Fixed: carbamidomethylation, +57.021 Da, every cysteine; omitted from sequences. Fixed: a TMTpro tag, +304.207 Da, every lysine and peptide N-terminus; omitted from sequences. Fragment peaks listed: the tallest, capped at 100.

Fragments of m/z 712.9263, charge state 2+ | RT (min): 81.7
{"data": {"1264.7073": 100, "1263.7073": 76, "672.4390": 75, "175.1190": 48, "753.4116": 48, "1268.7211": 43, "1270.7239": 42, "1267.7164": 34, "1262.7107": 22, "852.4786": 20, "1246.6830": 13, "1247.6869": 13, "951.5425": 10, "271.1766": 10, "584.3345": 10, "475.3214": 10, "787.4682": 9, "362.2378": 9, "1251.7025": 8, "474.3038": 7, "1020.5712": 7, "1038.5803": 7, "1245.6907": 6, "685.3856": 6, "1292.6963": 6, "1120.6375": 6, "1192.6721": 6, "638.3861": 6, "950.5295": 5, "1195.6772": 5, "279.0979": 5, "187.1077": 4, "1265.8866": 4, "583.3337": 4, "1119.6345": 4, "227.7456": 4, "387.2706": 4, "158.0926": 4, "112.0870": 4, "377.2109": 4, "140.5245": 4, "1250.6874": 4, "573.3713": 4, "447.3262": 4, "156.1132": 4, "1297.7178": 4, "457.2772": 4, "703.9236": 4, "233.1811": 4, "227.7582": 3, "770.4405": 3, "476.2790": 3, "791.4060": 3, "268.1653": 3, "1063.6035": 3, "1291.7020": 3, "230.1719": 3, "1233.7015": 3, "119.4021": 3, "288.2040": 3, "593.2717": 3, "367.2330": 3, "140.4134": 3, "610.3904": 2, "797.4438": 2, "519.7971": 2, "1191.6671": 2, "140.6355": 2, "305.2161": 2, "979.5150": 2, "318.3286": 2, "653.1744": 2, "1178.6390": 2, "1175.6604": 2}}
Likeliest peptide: GLYDVVSVLR
Estimated confidence: high
Not ruled out: none close
Mods: only the fixed ones
Chemical formula: C59[13C]7H110N14[15N]2O18
Calculated mass: 1423.8360 Da
Mass error: +1.5 ppm
Share of listed intensity explained: 39%
Backbone bonds with an ion: 9 of 9
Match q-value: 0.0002
Source protein: ICOS ligand (ICOSLG, O75144)
Location: 195-204
Precursor neutral mass: 1423.838 Da
Residues the ladder does not order: none
Marked peaks:
112.09,R-NH3 immonium
158.09,y1-NH3
175.12,y1
271.18,y2-NH3
288.20,y2
305.22,whole tag
362.24,b1
387.27,y3
447.33,a2
457.28,y4-NH3
474.30,y4
475.32,b2
573.37,y5
610.39,a3
638.39,b3
672.44,y6
703.92,prec-H2O²⁺
753.41,b4
770.44,y7-NH3
787.47,y7
852.48,b5
950.53,y8
951.54,b6
1020.57,b7-H2O
1038.58,b7
1063.60,y9
1119.63,b8-H2O

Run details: This one is from Homo sapiens. Conditions of this sample: material: cells. Protease used: trypsin. Peptides were fragmented with HCD.